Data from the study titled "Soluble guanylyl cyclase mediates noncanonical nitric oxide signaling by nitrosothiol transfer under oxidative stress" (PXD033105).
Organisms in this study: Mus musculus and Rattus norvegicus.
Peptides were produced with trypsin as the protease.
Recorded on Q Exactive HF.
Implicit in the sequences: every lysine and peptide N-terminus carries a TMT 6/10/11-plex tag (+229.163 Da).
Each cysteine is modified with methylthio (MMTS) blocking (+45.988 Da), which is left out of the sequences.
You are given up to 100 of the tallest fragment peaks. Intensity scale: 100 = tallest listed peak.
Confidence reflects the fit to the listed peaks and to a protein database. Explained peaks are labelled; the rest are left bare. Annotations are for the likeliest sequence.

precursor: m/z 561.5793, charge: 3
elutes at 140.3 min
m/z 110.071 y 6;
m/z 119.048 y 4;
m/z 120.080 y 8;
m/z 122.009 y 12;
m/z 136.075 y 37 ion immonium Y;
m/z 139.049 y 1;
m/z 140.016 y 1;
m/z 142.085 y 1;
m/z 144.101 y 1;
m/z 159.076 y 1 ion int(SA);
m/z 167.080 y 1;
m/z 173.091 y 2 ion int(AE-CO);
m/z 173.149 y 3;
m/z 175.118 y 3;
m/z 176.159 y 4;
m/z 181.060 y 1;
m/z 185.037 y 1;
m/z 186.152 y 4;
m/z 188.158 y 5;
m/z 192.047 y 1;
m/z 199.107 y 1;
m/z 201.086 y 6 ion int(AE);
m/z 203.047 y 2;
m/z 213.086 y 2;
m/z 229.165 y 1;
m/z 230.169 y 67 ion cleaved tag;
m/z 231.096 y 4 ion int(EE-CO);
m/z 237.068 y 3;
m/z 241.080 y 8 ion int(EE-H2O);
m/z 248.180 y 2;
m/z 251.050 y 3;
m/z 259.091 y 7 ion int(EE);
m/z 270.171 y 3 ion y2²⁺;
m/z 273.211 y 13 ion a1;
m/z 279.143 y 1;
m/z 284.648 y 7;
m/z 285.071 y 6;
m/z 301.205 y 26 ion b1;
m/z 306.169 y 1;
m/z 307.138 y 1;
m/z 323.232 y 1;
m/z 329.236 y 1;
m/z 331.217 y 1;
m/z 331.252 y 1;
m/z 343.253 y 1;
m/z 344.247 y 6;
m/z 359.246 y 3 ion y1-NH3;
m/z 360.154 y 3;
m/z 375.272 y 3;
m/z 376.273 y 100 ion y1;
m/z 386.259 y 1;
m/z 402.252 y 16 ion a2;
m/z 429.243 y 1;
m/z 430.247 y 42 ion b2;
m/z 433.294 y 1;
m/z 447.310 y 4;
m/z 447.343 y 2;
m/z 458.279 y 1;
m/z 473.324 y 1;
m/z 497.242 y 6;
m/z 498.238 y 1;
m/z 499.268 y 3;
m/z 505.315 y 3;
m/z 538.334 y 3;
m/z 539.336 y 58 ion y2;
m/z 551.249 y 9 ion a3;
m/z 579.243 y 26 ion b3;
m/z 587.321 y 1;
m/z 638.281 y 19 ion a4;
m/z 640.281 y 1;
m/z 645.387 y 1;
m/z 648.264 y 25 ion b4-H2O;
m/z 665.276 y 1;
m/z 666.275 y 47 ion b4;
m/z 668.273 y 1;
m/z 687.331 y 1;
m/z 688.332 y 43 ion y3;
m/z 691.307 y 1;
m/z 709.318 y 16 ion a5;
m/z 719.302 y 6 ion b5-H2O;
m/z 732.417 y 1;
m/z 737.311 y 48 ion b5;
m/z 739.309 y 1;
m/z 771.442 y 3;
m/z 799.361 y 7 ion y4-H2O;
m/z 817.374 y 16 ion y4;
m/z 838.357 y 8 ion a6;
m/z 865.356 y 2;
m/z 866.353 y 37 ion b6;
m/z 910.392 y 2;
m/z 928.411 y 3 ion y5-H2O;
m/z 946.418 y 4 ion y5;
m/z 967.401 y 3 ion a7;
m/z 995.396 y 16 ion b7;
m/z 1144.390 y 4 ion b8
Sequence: AECSAEECYK (prob. 99%)
Modifications: only the fixed ones
Elemental formula: C63[13C]8H113N13[15N]2O23S4
Monoisotopic mass: 1681.7226 Da
Share of listed intensity explained: 83%
Protein match: NADP-dependent malic enzyme (Me1, P13697)
Protein positions: 413-422
Organism: Rattus norvegicus